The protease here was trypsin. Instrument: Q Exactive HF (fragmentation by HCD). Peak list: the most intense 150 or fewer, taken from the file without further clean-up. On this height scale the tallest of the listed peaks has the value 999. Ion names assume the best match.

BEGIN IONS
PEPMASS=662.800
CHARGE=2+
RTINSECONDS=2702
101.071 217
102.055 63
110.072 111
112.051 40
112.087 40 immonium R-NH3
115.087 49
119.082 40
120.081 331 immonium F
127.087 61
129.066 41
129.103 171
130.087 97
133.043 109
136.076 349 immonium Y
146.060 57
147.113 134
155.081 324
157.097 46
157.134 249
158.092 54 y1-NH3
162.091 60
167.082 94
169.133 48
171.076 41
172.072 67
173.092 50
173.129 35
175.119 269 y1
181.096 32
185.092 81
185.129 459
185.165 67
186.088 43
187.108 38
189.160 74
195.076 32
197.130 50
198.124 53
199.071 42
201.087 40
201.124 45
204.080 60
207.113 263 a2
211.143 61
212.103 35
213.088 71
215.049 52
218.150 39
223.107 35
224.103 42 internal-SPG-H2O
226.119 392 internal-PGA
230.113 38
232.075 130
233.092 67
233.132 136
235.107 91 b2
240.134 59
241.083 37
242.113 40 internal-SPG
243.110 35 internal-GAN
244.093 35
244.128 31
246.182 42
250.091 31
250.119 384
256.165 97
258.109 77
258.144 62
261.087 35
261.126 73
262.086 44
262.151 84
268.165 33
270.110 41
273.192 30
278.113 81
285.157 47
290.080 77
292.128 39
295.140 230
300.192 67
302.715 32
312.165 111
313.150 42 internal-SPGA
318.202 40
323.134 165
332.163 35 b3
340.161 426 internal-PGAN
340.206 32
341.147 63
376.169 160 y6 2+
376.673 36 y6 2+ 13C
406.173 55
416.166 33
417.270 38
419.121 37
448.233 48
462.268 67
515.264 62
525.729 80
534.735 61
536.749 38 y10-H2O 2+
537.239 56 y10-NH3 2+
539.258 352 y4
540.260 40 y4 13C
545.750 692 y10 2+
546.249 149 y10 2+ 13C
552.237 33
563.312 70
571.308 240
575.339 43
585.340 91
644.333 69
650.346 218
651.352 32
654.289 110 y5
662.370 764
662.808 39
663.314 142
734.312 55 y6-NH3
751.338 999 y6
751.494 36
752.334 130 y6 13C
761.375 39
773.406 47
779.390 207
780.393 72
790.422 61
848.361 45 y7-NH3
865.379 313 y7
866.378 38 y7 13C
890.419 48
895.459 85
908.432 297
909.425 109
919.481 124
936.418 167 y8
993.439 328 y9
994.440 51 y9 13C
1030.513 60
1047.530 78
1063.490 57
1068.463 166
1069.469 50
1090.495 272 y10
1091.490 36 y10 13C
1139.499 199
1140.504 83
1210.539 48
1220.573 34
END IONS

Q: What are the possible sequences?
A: FSPGANPDYSNR [99%]

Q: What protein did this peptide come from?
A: RNA-binding protein 6 (CELE_F53B3.6, Q20711, Caenorhabditis elegans), residues 7 to 18.

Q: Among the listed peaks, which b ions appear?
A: b2 and b3.

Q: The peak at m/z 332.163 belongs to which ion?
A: m/z 332.163 is assigned as b3, that is, the first 3 residues (FSP), charge 1+.